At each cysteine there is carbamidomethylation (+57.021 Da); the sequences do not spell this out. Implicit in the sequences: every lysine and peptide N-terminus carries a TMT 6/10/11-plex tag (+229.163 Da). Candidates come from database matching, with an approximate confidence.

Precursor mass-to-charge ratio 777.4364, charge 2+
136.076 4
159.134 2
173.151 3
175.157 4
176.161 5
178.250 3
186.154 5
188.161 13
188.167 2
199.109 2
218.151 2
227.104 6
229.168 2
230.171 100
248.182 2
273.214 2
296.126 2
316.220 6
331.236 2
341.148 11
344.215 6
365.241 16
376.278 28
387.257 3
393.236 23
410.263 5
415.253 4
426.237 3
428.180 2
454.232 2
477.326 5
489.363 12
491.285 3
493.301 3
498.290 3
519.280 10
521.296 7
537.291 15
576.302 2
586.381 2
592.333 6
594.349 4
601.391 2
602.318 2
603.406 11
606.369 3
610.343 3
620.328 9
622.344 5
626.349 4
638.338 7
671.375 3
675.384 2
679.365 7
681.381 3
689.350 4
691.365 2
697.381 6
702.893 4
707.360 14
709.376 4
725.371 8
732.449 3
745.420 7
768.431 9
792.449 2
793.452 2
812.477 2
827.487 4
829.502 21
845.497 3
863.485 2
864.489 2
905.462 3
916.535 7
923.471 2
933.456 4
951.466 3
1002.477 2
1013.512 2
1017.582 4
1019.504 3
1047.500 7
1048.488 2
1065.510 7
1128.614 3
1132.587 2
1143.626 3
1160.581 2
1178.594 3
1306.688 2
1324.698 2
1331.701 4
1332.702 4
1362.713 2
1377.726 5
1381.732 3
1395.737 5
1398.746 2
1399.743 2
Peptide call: unknown

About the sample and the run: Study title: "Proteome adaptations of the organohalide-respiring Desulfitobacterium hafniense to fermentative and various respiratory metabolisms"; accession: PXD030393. Derived from Desulfitobacterium hafniense DCB-2. Experimental condition: strain: DCB-2; material: cells; extract: OFF-Gel peptide fraction; fraction: 07. Proteins were subjected to digestion with trypsin. The spectra come from Orbitrap Fusion Lumos, and fragmentation was by HCD.